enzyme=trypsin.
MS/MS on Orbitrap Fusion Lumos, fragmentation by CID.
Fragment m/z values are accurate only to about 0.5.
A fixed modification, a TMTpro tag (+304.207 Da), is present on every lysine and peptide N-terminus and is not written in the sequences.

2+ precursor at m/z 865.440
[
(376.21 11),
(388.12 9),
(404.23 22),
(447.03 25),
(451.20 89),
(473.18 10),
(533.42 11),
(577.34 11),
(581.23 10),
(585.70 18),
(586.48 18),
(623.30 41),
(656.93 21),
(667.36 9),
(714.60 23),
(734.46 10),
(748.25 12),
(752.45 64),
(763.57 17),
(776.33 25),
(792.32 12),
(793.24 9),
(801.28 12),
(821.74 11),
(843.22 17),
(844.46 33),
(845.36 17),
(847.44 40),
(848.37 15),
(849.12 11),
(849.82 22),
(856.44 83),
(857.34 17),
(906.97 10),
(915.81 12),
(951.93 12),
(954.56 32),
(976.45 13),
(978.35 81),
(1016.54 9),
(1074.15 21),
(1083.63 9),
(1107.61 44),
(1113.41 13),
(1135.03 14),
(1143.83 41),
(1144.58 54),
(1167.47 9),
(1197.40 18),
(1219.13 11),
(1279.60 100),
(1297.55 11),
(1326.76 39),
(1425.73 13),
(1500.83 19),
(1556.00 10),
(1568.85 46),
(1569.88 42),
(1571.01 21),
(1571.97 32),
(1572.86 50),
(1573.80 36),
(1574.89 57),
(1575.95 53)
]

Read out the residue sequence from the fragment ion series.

Neutral precursor mass: 1728.865 Da, from m/z 865.440 at charge 2+.

y-ion ladder, read starting at the C-terminus, from H2O plus a proton (19.018):
y1 451.20: +432.18 = K(+304.21)
y3 623.30: +172.10 = possibly A + T, or D + G
y4 752.45: +129.15 = E
y6 954.56: +202.11 = possibly A + M, or C + V, or D + S, or T + T
y7 1083.63: +129.07 = E
y8 1197.40: +113.77 = N
y9 1326.76: +129.36 = E
From the last y ion to the intact peptide (MH+): 403.11 = V with the terminal +304.21

b ladder as read from the N-terminus, with a proton (1.007) as the base:
b1 404.23: +403.22 = V with the terminal +304.21
b2 533.42: +129.19 = E
b4 776.33: +242.91 = possibly D + Q, or E + N, or G + W, or R + S
b6 978.35: +202.02 = possibly A + M, or C + V, or D + S, or T + T
b7 1107.61: +129.26 = E
b9 1279.60: +171.99 = possibly A + T, or D + G
What is left from the last b ion to MH+ less water: 432.26 = K(+304.21)

Partial sequence: VENE[202.02 Da]E[171.99 Da]K.

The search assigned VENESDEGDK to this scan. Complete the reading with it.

- SD: calculated 202.059, observed 202.02
- GD: calculated 172.048, observed 171.99
Calculated mass 1728.866 Da; observed 1728.865 Da.

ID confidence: 99%
Annotated peaks: y1 (451.20); y3 (623.30); y4 (752.45); y6 (954.56); y7 (1083.63); y8 (1197.40); y9 (1326.76); b1 (404.23); b2 (533.42); b4 (776.33); b6 (978.35); b7 (1107.61); b9 (1279.60); y4-H2O (734.46); a1 (376.21); precursor-H2O^2 (856.44)